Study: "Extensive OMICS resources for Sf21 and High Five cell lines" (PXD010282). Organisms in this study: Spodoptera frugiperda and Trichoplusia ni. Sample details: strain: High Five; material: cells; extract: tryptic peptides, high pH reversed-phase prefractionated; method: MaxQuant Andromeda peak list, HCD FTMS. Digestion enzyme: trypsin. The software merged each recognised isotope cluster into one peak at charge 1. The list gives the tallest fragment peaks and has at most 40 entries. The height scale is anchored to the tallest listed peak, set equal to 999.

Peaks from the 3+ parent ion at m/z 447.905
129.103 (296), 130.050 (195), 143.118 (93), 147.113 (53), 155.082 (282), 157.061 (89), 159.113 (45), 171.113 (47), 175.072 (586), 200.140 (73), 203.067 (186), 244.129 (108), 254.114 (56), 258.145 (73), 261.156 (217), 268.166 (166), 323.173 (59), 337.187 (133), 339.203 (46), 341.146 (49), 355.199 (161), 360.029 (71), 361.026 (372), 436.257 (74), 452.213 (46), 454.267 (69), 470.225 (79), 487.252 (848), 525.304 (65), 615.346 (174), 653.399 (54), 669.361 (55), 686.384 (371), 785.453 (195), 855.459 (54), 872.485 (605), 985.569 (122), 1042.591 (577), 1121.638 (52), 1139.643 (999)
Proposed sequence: DSPGLSVAKPENK, 99%
Elemental formula: C57H96N16O21
Theoretical neutral mass: 1340.6936 Da
Matched intensity: 87%
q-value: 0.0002
Protein match: Short/branched chain specific acyl-CoA dehydrogenase, mitochondrial (LOC113505313, A0A7E5WSI0)
Position in protein: 223-235
Organism: Trichoplusia ni
Order not shown by the fragments: D1-S2, P10-E11
Ions assigned:
129.103 → y1-H2O
143.118 → internal-GL-CO
147.113 → y1
155.082 → internal-PG
171.113 → internal-GL
175.072 → a2
200.140 → internal-AK
203.067 → b2
244.129 → y4 2+
258.145 → internal-GLS
261.156 → y2
268.166 → internal-PGL
337.187 → internal-KPE-H2O
341.146 → internal-PEN
355.199 → internal-KPE
452.213 → b5-H2O
454.267 → internal-PGLSV
470.225 → b5
487.252 → y4
525.304 → internal-PGLSVA
615.346 → y5
669.361 → y6-NH3
686.384 → y6
785.453 → y7
855.459 → b9
872.485 → y8
985.569 → y9
1042.591 → y10
1121.638 → y11-H2O
1139.643 → y11